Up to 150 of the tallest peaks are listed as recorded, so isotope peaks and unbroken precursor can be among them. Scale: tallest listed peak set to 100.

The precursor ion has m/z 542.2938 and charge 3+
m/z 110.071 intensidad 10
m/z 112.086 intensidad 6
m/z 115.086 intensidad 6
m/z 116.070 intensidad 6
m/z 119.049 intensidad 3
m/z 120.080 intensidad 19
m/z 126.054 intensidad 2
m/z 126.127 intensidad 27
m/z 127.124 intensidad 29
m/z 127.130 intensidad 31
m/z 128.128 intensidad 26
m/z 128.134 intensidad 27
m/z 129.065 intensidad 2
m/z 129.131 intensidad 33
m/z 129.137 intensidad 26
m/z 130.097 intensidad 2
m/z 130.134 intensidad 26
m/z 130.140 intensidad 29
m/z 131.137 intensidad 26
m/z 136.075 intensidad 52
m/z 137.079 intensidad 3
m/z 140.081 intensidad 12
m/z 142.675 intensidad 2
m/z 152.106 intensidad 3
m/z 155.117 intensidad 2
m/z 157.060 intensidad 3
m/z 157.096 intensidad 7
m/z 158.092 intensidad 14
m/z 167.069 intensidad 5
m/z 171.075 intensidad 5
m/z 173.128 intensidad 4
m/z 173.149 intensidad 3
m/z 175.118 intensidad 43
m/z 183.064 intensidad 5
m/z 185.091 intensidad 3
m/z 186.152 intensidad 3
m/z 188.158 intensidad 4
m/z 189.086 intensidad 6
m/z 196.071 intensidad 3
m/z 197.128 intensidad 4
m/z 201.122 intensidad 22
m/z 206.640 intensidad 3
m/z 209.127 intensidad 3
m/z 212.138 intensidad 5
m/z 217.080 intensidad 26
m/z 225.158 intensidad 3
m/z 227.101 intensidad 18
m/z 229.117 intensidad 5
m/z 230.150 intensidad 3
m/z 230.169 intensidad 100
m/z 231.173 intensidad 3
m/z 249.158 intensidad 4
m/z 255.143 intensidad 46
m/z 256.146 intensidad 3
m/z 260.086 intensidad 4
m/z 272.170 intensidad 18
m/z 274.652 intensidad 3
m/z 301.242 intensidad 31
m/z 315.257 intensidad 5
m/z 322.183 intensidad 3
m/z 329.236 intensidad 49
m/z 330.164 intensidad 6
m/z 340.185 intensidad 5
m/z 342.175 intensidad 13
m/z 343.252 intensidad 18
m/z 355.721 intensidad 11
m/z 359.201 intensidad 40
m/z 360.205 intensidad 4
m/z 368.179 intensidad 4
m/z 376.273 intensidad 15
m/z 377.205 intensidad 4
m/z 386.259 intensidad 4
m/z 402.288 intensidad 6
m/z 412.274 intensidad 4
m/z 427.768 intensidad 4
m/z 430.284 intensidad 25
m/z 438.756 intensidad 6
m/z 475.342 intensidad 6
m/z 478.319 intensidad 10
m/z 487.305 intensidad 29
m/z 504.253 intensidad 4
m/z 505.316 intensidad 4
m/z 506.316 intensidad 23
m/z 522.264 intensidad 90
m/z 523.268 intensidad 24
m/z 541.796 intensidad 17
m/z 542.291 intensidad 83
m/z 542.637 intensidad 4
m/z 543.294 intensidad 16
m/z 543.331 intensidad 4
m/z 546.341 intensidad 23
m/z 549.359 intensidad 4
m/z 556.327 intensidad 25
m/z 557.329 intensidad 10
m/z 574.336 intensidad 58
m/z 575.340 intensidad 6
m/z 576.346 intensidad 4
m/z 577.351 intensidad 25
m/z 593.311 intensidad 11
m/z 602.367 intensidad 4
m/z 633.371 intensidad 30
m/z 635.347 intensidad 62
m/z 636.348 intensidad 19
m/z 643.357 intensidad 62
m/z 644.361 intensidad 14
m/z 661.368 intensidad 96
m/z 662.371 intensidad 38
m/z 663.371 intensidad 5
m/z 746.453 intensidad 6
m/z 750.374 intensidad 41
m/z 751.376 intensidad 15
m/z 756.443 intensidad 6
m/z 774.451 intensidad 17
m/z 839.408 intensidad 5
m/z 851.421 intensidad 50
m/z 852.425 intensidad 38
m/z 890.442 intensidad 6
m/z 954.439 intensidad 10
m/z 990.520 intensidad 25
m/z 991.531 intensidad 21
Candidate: (tmt)-VTGSSITDLYSPR (0.99)
Chemical formula: C68[13C]4H118N17[15N]O24
Calculated mass: 1623.8671 Da
Explained intensity: 82%
Bonds covered: 12 of 12
Measured neutral mass: 1623.860 Da
Order taken from the database: none
Matched peaks: 175.118 y1+ | 272.170 y2+ | 359.201 y3+ | 522.264 y4+ | 635.347 y5+ | 750.374 y6+ | 851.421 y7+ | 329.236 b1+ | 430.284 b2+ | 487.305 b3+ | 574.336 b4+ | 661.368 b5+ | 774.451 b6+ | 990.520 b8+ | 158.092 y1-NH3+ | 255.143 y2-NH3+ | 342.175 y3-NH3+ | 504.253 y4-H2O+ | 412.274 b2-H2O+ | 556.327 b4-H2O+ | 643.357 b5-H2O+ | 756.443 b6-H2O+ | 301.242 a1+ | 402.288 a2+ | 546.341 a4+ | 633.371 a5+ | 746.453 a6+ | 542.291 p+++ | 157.096 internal SP-CO | 173.128 internal SI-CO | 185.091 internal SP | 189.086 internal TD-CO | 201.122 internal SI | 217.080 internal TD | 229.117 internal DL | 330.164 internal ITD | 112.086 imm(R-NH3) | 136.075 imm(Y) | 230.169 whole tag | 126.127 reporter | 127.124 reporter | 127.130 reporter | 128.128 reporter | 128.134 reporter | 129.131 reporter | 129.137 reporter | 130.134 reporter | 130.140 reporter | 131.137 reporter | 137.079 imm(Y) isotope | 231.173 whole tag isotope | 256.146 y2-NH3+ isotope | 360.205 y3+ isotope | 523.268 y4+ isotope | 557.329 b4-H2O+ isotope | 575.340 b4+ isotope | 576.346 b4+ 2nd isotope | 636.348 y5+ isotope | 644.361 b5-H2O+ isotope | 662.371 b5+ isotope | 663.371 b5+ 2nd isotope | 751.376 y6+ isotope | 852.425 y7+ isotope | 991.531 b8+ isotope

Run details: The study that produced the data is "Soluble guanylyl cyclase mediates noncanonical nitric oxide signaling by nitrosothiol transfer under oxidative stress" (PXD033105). Species listed for the study: Mus musculus and Rattus norvegicus. The study asks how soluble guanylyl cyclase (GC1) alpha subunit transfers nitrosothiols to other proteins (transnitrosation) under oxidative stress, including to oxidized thioredoxin 1 and RhoA. Cysteine S-nitrosation targets were identified by TMT-labelled quantitative proteomics with biotin-switch enrichment of modified peptides. Digestion enzyme: trypsin. The mass spectrometer was Q Exactive HF.